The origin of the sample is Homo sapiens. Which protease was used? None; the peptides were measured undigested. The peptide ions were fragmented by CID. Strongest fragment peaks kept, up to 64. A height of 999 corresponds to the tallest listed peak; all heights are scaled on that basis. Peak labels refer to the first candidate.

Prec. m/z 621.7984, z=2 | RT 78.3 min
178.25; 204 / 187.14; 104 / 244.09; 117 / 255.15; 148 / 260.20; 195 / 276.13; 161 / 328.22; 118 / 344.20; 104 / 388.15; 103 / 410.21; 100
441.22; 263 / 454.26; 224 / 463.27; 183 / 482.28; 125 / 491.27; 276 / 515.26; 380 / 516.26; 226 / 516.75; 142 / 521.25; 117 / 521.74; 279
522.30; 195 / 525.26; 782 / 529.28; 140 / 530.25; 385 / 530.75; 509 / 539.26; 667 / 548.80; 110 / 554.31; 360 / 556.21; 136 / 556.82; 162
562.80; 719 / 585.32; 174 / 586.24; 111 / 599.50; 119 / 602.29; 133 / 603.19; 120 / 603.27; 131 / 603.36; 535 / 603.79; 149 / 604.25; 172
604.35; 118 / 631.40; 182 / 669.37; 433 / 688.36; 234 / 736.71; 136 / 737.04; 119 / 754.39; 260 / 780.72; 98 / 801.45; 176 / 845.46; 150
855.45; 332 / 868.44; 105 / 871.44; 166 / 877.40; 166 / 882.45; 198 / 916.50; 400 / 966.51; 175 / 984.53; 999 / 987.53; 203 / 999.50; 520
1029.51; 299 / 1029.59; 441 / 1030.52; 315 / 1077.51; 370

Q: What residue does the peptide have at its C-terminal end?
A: Phenylalanine, symbol F.

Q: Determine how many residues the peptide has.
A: It has 10 residues.

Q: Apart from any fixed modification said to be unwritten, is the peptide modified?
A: No modification to report.

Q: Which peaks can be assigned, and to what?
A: y4 at 522.30; y5 +F at 669.37; y6 +W at 855.45; y8 +GS at 999.50; b2 +NE at 244.09; b4 +GS at 388.15; b7 +WFR at 877.40; b9 +SL at 1077.51; b9 2+ at 539.26; b5-H2O at 556.21; b9-H2O 2+ at 530.25; b9-NH3 2+ at 530.75

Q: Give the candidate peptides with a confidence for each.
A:
- NEGSWFRSLF [almost certain, 99%]
Probably co-isolated: TLLADDLEIKL (2+, m/z 622.36): y2 at 260.20; b3 at 328.22; y7 at 845.46; b8 at 871.44; y8 at 916.50; b9 at 984.53; y9 at 1029.59